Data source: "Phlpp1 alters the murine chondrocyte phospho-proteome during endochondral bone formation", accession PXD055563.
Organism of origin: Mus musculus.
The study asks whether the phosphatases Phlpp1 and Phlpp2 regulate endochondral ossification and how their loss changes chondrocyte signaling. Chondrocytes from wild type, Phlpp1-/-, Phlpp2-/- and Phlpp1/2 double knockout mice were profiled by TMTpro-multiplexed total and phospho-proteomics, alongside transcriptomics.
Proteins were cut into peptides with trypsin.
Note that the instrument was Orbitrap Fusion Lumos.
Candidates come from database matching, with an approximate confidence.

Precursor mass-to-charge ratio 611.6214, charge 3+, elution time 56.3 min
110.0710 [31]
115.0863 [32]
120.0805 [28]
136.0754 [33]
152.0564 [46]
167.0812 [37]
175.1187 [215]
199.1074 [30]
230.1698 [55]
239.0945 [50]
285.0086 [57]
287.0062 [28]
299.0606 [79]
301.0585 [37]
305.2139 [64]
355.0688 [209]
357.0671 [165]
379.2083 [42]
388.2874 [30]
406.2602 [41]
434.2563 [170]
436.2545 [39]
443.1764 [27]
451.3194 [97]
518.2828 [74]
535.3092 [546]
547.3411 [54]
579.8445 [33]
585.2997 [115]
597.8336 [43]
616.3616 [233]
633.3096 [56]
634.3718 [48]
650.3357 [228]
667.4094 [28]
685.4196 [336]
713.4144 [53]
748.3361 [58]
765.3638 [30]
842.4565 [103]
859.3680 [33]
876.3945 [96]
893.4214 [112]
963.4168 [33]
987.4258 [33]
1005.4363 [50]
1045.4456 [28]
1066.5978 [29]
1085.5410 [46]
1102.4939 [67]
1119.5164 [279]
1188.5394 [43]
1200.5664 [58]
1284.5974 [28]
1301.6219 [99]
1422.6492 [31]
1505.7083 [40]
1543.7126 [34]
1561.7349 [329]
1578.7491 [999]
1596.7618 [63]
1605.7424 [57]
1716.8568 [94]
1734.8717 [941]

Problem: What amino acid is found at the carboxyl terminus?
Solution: Arginine, symbol R.

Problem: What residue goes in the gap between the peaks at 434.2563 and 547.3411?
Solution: For a gap of 113.0848, the match is leucine or isoleucine (L/I), with residue mass 113.0841.

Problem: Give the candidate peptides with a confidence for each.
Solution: {"[TMTpro]-ELS[Phospho]PEQDDGFRR": "99%"}

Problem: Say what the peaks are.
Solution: {"imm. F": 120.0805, "y1": 175.1187, "intact tag": 305.2139, "a1": 406.2602, "b1": 434.2563, "y4-NH3": 518.2828, "y4": 535.3092, "b2": 547.3411, "b3-H3PO4": 616.3616, "y5-NH3": 633.3096, "y5": 650.3357, "b4-H3PO4": 713.4144, "y6-NH3": 748.3361, "y6": 765.3638, "b5-H3PO4": 842.4565, "y7-NH3": 876.3945, "y7": 893.4214, "y8-NH3": 1005.4363, "b7-H3PO4": 1085.5410, "y9-NH3": 1102.4939, "y9": 1119.5164, "y10-H3PO4": 1188.5394, "b8-H3PO4": 1200.5664, "y11-H3PO4": 1301.6219}

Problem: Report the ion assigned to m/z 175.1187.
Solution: m/z 175.1187 = y1; the last residue (R), charge 1+.

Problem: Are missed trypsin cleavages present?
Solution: n = 1; after R11.

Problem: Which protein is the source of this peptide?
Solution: HEAT repeat-containing protein 6 (Heatr6, Q6P1G0), residues 21 to 32.